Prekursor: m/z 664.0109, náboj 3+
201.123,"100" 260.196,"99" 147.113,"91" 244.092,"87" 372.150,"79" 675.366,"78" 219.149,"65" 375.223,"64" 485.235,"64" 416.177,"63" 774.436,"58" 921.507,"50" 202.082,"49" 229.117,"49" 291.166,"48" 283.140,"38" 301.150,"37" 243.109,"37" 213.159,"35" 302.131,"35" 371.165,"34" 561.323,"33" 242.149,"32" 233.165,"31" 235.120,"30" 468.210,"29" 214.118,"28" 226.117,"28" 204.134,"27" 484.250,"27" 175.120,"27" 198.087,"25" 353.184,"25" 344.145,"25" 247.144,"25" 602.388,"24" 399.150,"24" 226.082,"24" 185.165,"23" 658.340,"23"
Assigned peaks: [(147.113, "y1"), (201.123, "int DL-28"), (202.082, "int NS"), (214.118, "int VN"), (219.149, "int FV-28"), (226.082, "b2-17"), (229.117, "int DL"), (242.149, "int LQ"), (243.109, "b2"), (244.092, "int QD"), (247.144, "int FV"), (260.196, "y2"), (283.140, "int VNS-18"), (301.150, "int VNS"), (344.145, "int DLD"), (372.150, "b3"), (375.223, "y3"), (416.177, "int NSVD"), (468.210, "b4-17"), (485.235, "b4"), (561.323, "y5"), (675.366, "y6"), (774.436, "y7"), (921.507, "y8")]
Candidate: NQQ[Deamidated]LQDLDLFVNSVDLK (confidence 0.40); alternatively N[Deamidated]QQLQDLDLFVNSVDLK (confidence 0.15); alternatively N[Deamidated]QQLQDLDIFVNSVDIK (confidence 0.15); alternatively NQ[Deamidated]QLQDLDLFVNSVDLK (confidence 0.10)

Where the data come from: Digestion protease: trypsin. Fragmentation technique: HCD.